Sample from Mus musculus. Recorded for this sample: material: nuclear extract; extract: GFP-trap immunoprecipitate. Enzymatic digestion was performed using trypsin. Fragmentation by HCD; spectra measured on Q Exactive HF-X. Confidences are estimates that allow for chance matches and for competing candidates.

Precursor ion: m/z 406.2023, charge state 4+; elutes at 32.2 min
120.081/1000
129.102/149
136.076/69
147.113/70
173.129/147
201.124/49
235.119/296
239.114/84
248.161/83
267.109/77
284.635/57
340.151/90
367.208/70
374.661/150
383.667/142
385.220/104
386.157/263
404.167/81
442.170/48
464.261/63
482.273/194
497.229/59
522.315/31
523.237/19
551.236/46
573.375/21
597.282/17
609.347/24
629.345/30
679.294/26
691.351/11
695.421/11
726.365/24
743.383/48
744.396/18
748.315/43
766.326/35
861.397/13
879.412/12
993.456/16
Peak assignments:
- y1, 147.113
- y2, 248.161
- y3, 385.220
- y4, 482.273
- y5, 629.345
- y6, 743.383
- b2, 267.109
- b3, 404.167
- b4, 551.236
- b5, 679.294
- b5++, 340.151
- b6, 766.326
- b6++, 383.667
- b7, 879.412
- b8, 993.456
- b8++, 497.229
- y1-H2O, 129.102
- y3-H2O, 367.208
- y4-H2O, 464.261
- b3-H2O, 386.157
- b6-H2O, 748.315
- b6-H2O++, 374.661
- b7-H2O, 861.397
- a2, 239.114
- a4, 523.237
- int(SL-CO), 173.129
- int(SL), 201.124
- int(PH), 235.119
- imm F, 120.081
Assignment: HEHFQSLNFPHTK (high)
PTMs: none
Molecular formula: C74H104N22O20
Monoisotopic mass: 1620.7797 Da
Error: +0.2 ppm
Intensity explained: 91%
Taxon: Mus musculus